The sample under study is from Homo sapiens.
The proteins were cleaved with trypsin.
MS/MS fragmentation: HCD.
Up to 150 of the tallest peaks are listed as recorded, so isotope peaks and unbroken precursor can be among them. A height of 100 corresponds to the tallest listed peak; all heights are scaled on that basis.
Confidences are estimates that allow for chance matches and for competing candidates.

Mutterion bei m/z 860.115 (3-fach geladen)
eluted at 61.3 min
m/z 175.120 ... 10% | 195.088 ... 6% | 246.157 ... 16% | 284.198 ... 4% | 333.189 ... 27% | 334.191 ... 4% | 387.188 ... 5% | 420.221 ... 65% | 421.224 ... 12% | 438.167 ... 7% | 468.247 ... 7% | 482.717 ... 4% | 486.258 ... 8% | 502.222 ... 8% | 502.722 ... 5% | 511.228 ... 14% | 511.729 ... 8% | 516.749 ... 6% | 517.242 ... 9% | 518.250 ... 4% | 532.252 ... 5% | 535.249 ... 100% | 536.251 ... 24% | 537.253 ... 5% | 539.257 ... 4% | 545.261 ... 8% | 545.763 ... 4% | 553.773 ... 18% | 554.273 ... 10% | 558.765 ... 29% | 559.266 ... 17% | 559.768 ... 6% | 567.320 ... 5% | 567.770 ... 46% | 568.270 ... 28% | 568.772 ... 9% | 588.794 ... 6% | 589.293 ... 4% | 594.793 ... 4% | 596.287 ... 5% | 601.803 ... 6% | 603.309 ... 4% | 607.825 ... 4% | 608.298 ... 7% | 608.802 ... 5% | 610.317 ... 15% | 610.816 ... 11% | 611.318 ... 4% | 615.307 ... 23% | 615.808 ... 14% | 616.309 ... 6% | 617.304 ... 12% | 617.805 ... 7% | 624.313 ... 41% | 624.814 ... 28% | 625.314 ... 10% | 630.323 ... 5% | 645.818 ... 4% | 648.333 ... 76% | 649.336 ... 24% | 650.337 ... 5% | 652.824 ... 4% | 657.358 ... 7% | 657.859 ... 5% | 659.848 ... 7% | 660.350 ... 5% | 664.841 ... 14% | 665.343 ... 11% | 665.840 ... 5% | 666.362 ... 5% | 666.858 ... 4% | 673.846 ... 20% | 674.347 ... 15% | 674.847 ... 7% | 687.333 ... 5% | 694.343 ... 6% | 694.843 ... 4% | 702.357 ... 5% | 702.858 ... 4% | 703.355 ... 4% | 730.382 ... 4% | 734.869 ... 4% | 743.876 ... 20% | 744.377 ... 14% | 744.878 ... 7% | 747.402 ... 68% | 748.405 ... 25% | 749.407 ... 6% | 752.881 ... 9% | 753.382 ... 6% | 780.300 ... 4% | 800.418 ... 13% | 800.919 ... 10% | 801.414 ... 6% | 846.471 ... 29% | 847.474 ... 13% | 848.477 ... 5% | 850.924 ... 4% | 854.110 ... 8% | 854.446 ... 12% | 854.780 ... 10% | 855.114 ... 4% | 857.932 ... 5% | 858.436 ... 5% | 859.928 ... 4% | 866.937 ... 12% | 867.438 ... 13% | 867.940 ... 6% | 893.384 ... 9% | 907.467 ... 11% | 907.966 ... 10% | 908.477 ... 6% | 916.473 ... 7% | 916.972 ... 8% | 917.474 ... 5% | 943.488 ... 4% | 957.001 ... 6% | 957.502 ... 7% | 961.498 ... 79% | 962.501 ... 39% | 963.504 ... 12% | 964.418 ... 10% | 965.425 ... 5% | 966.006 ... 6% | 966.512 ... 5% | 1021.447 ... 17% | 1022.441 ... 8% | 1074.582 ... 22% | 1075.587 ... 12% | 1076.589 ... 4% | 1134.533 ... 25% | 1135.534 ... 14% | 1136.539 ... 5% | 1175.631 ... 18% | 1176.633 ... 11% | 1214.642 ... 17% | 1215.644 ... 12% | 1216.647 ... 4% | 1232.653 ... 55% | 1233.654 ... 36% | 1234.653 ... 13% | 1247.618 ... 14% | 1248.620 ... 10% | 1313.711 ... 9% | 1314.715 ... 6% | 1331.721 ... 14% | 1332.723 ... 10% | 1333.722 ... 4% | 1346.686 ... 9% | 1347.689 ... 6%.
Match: GHAGDGGGGGGLAGLLVGTLDVVLDSSAR [99%]
Mods: none
Chemical formula: C108H180N34O39
Explained intensity: 88%
Protein match: TBC1 domain family member 9 (TBC1D9, Q6ZT07)
Taxon: Homo sapiens
Observed mass: 2577.323 Da
Order taken from the database: G1-H2, A3-G11
Identified fragments: 175.120: y1; 195.088: b2; 246.157: y2; 284.198: internal-GLL; 333.189: y3; 334.191: y3 iso1; 387.188: internal-GTLD; 420.221: y4; 421.224: y4 iso1; 482.717: b13++; 502.222: b14-H2O++; 502.722: b14-H2O++ iso1; 511.228: b14++; 511.729: b14++ iso1; 517.242: y5-H2O; 535.249: y5; 536.251: y5 iso1; 537.253: y5 iso2; 558.765: b15-H2O++; 559.266: b15-H2O++ iso1; 559.768: b15-H2O++ iso2; 567.770: b15++; 568.270: b15++ iso1; 568.772: b15++ iso2; 607.825: y12-H2O++; 615.307: b16-H2O++; 615.808: b16-H2O++ iso1; 616.309: b16-H2O++ iso2; 624.313: b16++; 624.814: b16++ iso1; 625.314: b16++ iso2; 630.323: y6-H2O; 648.333: y6; 649.336: y6 iso1; 650.337: y6 iso2; 657.358: y13-H2O++; 657.859: y13-H2O++ iso1; 664.841: b17-H2O++; 665.343: b17-H2O++ iso1; 665.840: b17-H2O++ iso2; 666.362: y13++; 666.858: y13++ iso1; 673.846: b17++; 674.347: b17++ iso1; 674.847: b17++ iso2; 702.357: b18++; 702.858: b18++ iso1; 703.355: b18++ iso2; 730.382: y7-NH3; 743.876: b19-H2O++; 744.377: b19-H2O++ iso1; 744.878: b19-H2O++ iso2; 747.402: y7; 748.405: y7 iso1; 749.407: y7 iso2; 752.881: b19++; 753.382: b19++ iso1; 780.300: b11; 800.418: b20-H2O++; 800.919: b20-H2O++ iso1; 801.414: b20-H2O++ iso2; 846.471: y8; 847.474: y8 iso1; 848.477: y8 iso2; 854.110: parent-H2O+++; 854.446: parent-H2O+++ iso1; 854.780: parent-H2O+++ iso2; 855.114: parent-H2O+++ iso3; 857.932: b21-H2O++; 858.436: b21-H2O++ iso1; 866.937: b21++; 867.438: b21++ iso1; 867.940: b21++ iso2; 893.384: b12; 907.467: b22-H2O++; 907.966: b22-H2O++ iso1; 916.473: b22++; 916.972: b22++ iso1; 917.474: b22++ iso2; 943.488: y9-H2O; 957.001: b23-H2O++; 957.502: b23-H2O++ iso1; 961.498: y9; 962.501: y9 iso1; 963.504: y9 iso2; 964.418: b13; 965.425: b13 iso1; 966.006: b23++; 966.512: b23++ iso1; 1021.447: b14; 1022.441: b14 iso1; 1074.582: y10; 1075.587: y10 iso1; 1076.589: y10 iso2; 1134.533: b15; 1135.534: b15 iso1; 1136.539: b15 iso2; 1175.631: y11; 1176.633: y11 iso1; 1214.642: y12-H2O; 1215.644: y12-H2O iso1; 1216.647: y12-H2O iso2; 1232.653: y12; 1233.654: y12 iso1; 1234.653: y12 iso2; 1247.618: b16; 1248.620: b16 iso1; 1313.711: y13-H2O; 1314.715: y13-H2O iso1; 1331.721: y13; 1332.723: y13 iso1; 1333.722: y13 iso2; 1346.686: b17; 1347.689: b17 iso1